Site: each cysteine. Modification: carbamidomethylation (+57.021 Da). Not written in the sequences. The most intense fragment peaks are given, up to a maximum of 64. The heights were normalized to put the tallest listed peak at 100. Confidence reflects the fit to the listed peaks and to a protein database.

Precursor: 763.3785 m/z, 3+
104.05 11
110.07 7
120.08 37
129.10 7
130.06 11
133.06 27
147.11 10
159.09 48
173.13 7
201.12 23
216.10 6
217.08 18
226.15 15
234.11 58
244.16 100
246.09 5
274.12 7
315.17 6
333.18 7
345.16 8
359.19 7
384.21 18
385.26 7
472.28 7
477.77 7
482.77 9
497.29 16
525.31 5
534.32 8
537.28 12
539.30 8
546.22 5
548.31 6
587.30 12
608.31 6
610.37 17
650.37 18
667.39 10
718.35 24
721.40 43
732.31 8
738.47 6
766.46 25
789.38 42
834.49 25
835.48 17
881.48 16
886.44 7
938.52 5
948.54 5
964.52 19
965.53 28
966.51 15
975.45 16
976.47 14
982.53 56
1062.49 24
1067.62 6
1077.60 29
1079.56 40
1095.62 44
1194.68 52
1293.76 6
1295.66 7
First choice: LGQTHLALMNFSWAMDLDPK
Confidence: firm
Modified residues: none
Elemental formula: C103H158N26O29S2
Cleavages seen: 15 of 19
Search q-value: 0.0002
Stretches of unproven order: L1-H5
Interpreted peaks: {"y(2)": 244.16, "immonium W": 159.09, "b(7)": 721.40, "y(7)": 789.38, "b(10)": 1079.56, "immonium F": 120.08, "b(9)": 965.53, "b(8)": 834.49, "y(6)": 718.35, "y(9)": 1062.49, "b(6)": 650.37, "y(8)": 975.45, "y(2)-H2O": 226.15, "y(5)": 587.30, "b(5)": 537.28, "immonium M": 104.05, "y(1)": 147.11, "internal-SWA": 345.16, "y(1)-H2O": 129.10, "immonium H": 110.07, "y(3)": 359.19, "y(4)": 472.28, "internal-SW": 274.12, "b(12)-H2O": 1295.66, "internal-MN": 246.09}

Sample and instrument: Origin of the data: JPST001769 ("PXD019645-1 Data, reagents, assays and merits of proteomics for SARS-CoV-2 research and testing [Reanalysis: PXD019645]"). Peptides were generated by digestion with trypsin. Instrument: Orbitrap Fusion Lumos.